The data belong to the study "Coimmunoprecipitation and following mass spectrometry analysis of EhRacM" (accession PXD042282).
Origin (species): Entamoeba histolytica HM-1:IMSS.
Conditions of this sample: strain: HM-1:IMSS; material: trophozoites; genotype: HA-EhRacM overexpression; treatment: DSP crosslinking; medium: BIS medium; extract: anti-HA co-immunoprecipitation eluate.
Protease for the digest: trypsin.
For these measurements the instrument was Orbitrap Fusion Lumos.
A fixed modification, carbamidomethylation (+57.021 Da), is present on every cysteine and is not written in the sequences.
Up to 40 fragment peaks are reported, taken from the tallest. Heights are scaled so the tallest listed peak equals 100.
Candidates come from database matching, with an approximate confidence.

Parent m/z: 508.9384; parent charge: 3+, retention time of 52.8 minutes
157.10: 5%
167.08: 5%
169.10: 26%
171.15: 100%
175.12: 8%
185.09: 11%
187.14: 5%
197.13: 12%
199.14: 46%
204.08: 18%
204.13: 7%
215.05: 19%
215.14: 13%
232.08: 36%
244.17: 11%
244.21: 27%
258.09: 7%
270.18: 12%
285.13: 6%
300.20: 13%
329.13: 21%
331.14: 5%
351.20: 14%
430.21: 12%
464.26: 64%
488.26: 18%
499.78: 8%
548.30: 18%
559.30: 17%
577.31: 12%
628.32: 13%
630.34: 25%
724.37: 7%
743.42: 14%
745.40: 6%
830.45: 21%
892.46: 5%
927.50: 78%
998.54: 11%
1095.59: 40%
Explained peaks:
y2: 204.13
y3: 351.20
y4: 488.26
y5: 559.30
y6: 630.34
y7: 743.42
y8: 830.45
y9: 927.50
y9++: 464.26
y10: 998.54
y10++: 499.78
y11: 1095.59
y11++: 548.30
y12++: 628.32
b2: 199.14
b3: 270.18
b4: 430.21
a2: 171.15
internal-PS-CO: 157.10
internal-PS-H2O: 167.08
internal-PA: 169.10
internal-PS: 185.09
internal-AC-CO: 204.08
internal-AC: 232.08
internal-CP: 258.09
internal-HF: 285.13
internal-ACP: 329.13
internal-VAC: 331.14
internal-PSIAAH: 577.31
Sequence: VVACPAPSIAAHFGK
Confidence in the match: 99%
Formula: C69H109N19O18S
Error: +1.0 ppm
Matched intensity: 84%
Bonds covered: 12 of 14
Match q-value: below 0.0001
Source protein: Fe-hydrogenase, putative (EHI_005060, A0A8U0WQ60)
Protein positions: 230-244
Organism: Entamoeba histolytica
Precursor neutral mass: 1523.793 Da